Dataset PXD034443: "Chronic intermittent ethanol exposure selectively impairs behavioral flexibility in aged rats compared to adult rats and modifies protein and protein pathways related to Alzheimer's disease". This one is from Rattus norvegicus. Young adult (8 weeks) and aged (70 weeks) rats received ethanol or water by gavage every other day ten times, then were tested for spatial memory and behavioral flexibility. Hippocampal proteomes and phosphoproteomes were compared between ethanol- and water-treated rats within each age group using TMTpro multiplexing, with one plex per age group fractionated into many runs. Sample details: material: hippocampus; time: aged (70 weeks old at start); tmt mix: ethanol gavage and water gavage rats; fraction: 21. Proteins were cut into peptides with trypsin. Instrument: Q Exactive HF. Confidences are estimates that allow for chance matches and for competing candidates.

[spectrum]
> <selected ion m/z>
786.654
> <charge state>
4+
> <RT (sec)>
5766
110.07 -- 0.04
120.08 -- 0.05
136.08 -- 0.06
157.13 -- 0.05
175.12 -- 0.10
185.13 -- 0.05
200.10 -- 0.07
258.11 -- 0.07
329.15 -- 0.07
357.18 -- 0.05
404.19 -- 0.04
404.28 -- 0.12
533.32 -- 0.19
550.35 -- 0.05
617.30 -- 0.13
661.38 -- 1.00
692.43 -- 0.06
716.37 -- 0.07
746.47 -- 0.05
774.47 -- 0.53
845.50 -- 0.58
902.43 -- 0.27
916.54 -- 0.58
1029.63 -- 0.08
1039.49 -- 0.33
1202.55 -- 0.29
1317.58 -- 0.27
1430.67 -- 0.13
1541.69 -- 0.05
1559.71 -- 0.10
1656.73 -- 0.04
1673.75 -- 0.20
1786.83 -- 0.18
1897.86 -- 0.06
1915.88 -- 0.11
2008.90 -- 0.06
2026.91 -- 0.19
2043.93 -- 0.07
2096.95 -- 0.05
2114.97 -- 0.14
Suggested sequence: [TMTpro]-VEQIAAIAQELNELDYHDAVNVNDR, 99%
Chemical formula: C129[13C]7H216N36[15N]2O47 | Calculated monoisotopic mass: 3142.5856 Da | Intensity explained: 97% | Protein: Actinin alpha 2 (Actn2, A0A8I6ARF4) | Protein's organism: Rattus norvegicus | Order not shown by the fragments: D18-A19, N21-V22, N23-D24
Identified fragments: b3 (661.38) | b6 (916.54) | b5 (845.50) | b4 (774.47) | y9 (1039.49) | y10 (1202.55) | y11 (1317.58) | y8 (902.43) | y14 (1673.75) | b2 (533.32) | y17-NH3 (2026.91) | y15 (1786.83) | y18 (2114.97) | y12 (1430.67) | y5 (617.30) | b1 (404.28) | y16 (1915.88) | y1 (175.12) | y13 (1559.71) | b7 (1029.63) | internal AQ (200.10) | y6 (716.37) | internal EQ (258.11) | y17 (2043.93) | internal AQE (329.15) | imm(Y) (136.08) | y16-H2O (1897.86) | internal IA-CO (157.13) | y13-H2O (1541.69) | internal IA (185.13) | y18-H2O (2096.95) | a4 (746.47) | internal ELN (357.18) | imm(H) (110.07) | y3 (404.19) | y14-NH3 (1656.73)